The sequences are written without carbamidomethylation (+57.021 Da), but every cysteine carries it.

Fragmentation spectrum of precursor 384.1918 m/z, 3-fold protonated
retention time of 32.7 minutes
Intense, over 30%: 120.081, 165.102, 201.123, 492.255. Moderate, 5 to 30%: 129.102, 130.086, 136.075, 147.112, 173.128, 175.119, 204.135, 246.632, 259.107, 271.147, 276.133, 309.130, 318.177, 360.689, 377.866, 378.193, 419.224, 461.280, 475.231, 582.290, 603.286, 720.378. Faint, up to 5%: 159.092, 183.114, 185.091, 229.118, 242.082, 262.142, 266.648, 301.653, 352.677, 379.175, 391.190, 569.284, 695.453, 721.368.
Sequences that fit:
* GNHFLYTNGK (0.99)
Precursor mass error: -2.7 ppm; Explained intensity: 38%; Bonds covered: 6 of 9; Measured neutral mass: 1149.554 Da; Order taken from the database: G1-H3, F4-L5
Peak labels:
* 120.081 = imm. F
* 136.075 = imm. Y
* 129.102 = y1-H2O
* 419.224 = y4
* 147.112 = y1
* 582.290 = y5
* 378.193 = p-H2O^3
* 130.086 = y1-NH3
* 309.130 = b3
* 204.135 = y2
* 318.177 = y3
* 569.284 = b5

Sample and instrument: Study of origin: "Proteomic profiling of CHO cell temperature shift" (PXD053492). The sample is from Cricetulus griseus. Cells were lysed in RIPA buffer with sonication, then digested with trypsin by semi-automated SP3. Peptides were separated by nano C18 reversed-phase LC with a 150 min gradient and analysed by Orbitrap DDA (top 20 HCD) in positive mode. Sample conditions: strain: CHO-K1 (monoclonal antibody producing); material: cells; medium: SFM-II; treatment: 37 °C (no shift). The proteins were cleaved with trypsin. Fragmentation was carried out by HCD, with Orbitrap Eclipse as the instrument.